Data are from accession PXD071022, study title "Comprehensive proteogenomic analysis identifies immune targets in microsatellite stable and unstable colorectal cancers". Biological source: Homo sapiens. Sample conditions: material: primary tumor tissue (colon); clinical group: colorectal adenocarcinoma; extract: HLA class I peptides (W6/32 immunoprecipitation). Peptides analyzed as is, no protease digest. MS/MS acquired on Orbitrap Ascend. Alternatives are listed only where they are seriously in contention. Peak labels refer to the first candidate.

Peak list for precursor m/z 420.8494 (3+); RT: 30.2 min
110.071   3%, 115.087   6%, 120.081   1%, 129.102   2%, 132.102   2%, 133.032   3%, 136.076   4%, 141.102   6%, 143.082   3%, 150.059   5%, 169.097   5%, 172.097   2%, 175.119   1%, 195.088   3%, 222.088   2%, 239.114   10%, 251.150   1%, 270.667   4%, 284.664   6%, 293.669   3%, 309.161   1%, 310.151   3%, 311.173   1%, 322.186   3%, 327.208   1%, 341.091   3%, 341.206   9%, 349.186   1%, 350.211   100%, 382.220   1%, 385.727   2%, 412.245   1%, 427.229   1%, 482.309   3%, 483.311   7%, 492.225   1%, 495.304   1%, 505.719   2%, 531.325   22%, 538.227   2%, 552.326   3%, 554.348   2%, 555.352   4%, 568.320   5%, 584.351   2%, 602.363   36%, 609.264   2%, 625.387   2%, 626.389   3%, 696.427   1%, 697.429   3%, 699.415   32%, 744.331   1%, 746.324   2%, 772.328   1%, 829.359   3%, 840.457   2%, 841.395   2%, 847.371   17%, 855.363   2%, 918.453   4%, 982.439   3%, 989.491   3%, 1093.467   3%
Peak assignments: {"150.059": "y1", "239.114": "b2", "310.151": "b3", "847.371": "b8", "505.719": "b9++", "829.359": "b8-H2O", "1093.467": "b10-H2O", "110.071": "immonium H", "136.076": "immonium Y"}
Proposed peptides:
1. THAPTHSDYTM [probable, 90%]
Theoretical neutral mass: 1259.5241 Da; Precursor error: +1.8 ppm; Bond coverage: 5 of 10; Species: Homo sapiens; Order taken from the database: T1-H2, P4-D8
Apparently also in the isolation window: AAPATRAAL, charge 2, m/z 421.25; its peaks: y1 132.102, b2 143.082, b4 311.173, y5 531.325, b6 568.320, y6 602.363, y7 699.415